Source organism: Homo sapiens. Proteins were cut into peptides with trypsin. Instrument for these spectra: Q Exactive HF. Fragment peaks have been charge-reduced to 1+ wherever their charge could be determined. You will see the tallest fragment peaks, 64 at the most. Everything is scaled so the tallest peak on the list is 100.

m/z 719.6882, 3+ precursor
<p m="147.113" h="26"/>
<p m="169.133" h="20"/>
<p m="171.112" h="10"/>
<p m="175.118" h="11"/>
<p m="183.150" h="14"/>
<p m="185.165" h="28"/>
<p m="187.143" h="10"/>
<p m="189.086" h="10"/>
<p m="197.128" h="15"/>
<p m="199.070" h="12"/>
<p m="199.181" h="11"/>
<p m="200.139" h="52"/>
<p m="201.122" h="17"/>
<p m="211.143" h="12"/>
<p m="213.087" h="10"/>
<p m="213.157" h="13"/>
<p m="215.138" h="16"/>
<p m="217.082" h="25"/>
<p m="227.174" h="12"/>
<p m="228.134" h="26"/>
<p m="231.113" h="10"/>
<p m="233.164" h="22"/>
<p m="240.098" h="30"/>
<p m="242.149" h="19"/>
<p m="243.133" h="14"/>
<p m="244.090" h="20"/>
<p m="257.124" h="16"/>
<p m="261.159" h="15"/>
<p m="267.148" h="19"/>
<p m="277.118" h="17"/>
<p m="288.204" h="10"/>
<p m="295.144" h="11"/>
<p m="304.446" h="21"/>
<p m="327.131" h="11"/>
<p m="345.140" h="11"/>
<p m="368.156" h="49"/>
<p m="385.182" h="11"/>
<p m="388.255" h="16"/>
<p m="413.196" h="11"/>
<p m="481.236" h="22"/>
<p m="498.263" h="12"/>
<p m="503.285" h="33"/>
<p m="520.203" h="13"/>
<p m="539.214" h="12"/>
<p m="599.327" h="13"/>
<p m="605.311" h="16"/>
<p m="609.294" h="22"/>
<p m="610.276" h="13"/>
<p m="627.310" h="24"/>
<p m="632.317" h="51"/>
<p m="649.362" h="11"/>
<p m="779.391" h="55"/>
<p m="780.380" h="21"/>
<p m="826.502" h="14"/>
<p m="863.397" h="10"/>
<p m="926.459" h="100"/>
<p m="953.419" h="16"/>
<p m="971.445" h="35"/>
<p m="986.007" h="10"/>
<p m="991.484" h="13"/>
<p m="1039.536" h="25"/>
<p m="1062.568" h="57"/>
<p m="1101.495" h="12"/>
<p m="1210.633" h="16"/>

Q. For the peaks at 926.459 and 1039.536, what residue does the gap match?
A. Gap: 113.077 | Match: leucine or isoleucine (L/I) | Residue mass: 113.084

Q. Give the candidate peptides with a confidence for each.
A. QQQLESEQFLFFEDQLK (prob. 99%)

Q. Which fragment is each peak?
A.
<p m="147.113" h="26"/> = y1
<p m="169.133" h="20"/> = ?
<p m="171.112" h="10"/> = ?
<p m="175.118" h="11"/> = ?
<p m="183.150" h="14"/> = ?
<p m="185.165" h="28"/> = ?
<p m="187.143" h="10"/> = ?
<p m="189.086" h="10"/> = internal ES-CO
<p m="197.128" h="15"/> = ?
<p m="199.070" h="12"/> = internal ES-H2O
<p m="199.181" h="11"/> = ?
<p m="200.139" h="52"/> = ?
<p m="201.122" h="17"/> = ?
<p m="211.143" h="12"/> = ?
<p m="213.087" h="10"/> = ?
<p m="213.157" h="13"/> = ?
<p m="215.138" h="16"/> = internal LE-CO
<p m="217.082" h="25"/> = internal ES
<p m="227.174" h="12"/> = ?
<p m="228.134" h="26"/> = ?
<p m="231.113" h="10"/> = ?
<p m="233.164" h="22"/> = internal FL-CO
<p m="240.098" h="30"/> = b2-NH3
<p m="242.149" h="19"/> = internal QL
<p m="243.133" h="14"/> = internal LE
<p m="244.090" h="20"/> = internal DQ
<p m="257.124" h="16"/> = b2
<p m="261.159" h="15"/> = internal FL
<p m="267.148" h="19"/> = internal FF-CO
<p m="277.118" h="17"/> = internal FE
<p m="288.204" h="10"/> = ?
<p m="295.144" h="11"/> = internal FF
<p m="304.446" h="21"/> = ?
<p m="327.131" h="11"/> = internal SEQ-H2O
<p m="345.140" h="11"/> = internal SEQ
<p m="368.156" h="49"/> = b3-NH3
<p m="385.182" h="11"/> = b3
<p m="388.255" h="16"/> = y3
<p m="413.196" h="11"/> = ?
<p m="481.236" h="22"/> = b4-NH3
<p m="498.263" h="12"/> = b4
<p m="503.285" h="33"/> = y4
<p m="520.203" h="13"/> = internal FEDQ
<p m="539.214" h="12"/> = internal FFED
<p m="599.327" h="13"/> = ?
<p m="605.311" h="16"/> = ?
<p m="609.294" h="22"/> = b5-H2O
<p m="610.276" h="13"/> = b5-NH3
<p m="627.310" h="24"/> = b5
<p m="632.317" h="51"/> = y5
<p m="649.362" h="11"/> = ?
<p m="779.391" h="55"/> = y6
<p m="780.380" h="21"/> = ?
<p m="826.502" h="14"/> = ?
<p m="863.397" h="10"/> = ?
<p m="926.459" h="100"/> = y7
<p m="953.419" h="16"/> = b8-H2O
<p m="971.445" h="35"/> = b8
<p m="986.007" h="10"/> = ?
<p m="991.484" h="13"/> = ?
<p m="1039.536" h="25"/> = y8
<p m="1062.568" h="57"/> = ?
<p m="1101.495" h="12"/> = b9-NH3
<p m="1210.633" h="16"/> = ?

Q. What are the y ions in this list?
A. y1, y3, y4, y5, y6, y7 and y8.

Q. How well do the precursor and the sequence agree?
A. The calculated value is m/z 719.6881, and the resulting error is +0.1 ppm.

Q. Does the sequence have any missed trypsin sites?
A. None were missed.

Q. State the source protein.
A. AMSH-like protease (STAMBPL1, Q96FJ0), residues 169 to 185.